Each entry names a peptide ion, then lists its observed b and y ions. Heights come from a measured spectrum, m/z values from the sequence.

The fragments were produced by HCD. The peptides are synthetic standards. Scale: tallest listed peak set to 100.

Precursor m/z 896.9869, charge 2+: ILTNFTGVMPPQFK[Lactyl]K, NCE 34
picco 147.113 int. 16 = y1+
picco 227.175 int. 13 = b2+
picco 328.223 int. 4 = b3+
picco 347.229 int. 8 = y2+
picco 494.297 int. 9 = y3+
picco 719.409 int. 14 = y5+
picco 816.461 int. 100 = y6+
picco 947.502 int. 24 = y7+
picco 1103.592 int. 11 = y9+
picco 1204.639 int. 17 = y10+
picco 1299.677 int. 11 = b12+

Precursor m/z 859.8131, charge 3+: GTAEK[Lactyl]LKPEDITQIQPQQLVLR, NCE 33
picco 159.076 int. 1 = b2+
picco 175.119 int. 7 = y1+
picco 230.114 int. 7 = b3+
picco 288.203 int. 6 = y2+
picco 359.156 int. 3 = b4+
picco 387.271 int. 5 = y3+
picco 427.266 int. 10 = y7++
picco 500.355 int. 4 = y4+
picco 559.272 int. 6 = b5+
picco 571.290 int. 2 = b10++
picco 628.414 int. 5 = y5+
picco 672.356 int. 9 = b6+
picco 678.356 int. 3 = b12++
picco 742.386 int. 2 = b13++
picco 756.473 int. 5 = y6+
picco 798.928 int. 2 = b14++
picco 800.451 int. 5 = b7+
picco 853.525 int. 100 = y7+
picco 897.504 int. 1 = b8+
picco 953.541 int. 2 = y16++
picco 981.584 int. 34 = y8+
picco 1026.547 int. 2 = b9+
picco 1039.542 int. 2 = b18++
picco 1094.668 int. 15 = y9+
picco 1141.573 int. 10 = b10+
picco 1222.727 int. 6 = y10+
picco 1254.658 int. 9 = b11+
picco 1323.774 int. 4 = y11+
picco 1355.705 int. 6 = b12+
picco 1483.764 int. 7 = b13+
picco 1596.848 int. 2 = b14+
picco 1724.906 int. 2 = b15+

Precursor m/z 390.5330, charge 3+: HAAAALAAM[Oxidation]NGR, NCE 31
picco 175.119 int. 46 = y1+
picco 209.103 int. 17 = b2+
picco 232.140 int. 12 = y2+
picco 247.113 int. 17 = y4++
picco 280.140 int. 11 = b3+
picco 282.632 int. 10 = y5++
picco 303.672 int. 25 = b7++
picco 318.150 int. 9 = y6++
picco 339.190 int. 4 = b8++
picco 346.183 int. 38 = y3+
picco 351.178 int. 36 = b4+
picco 412.708 int. 7 = b9++
picco 422.215 int. 82 = b5+
picco 445.729 int. 14 = y9++
picco 493.219 int. 34 = y4+
picco 535.299 int. 100 = b6+
picco 564.256 int. 51 = y5+
picco 606.336 int. 29 = b7+
picco 635.293 int. 17 = y6+
picco 677.373 int. 2 = b8+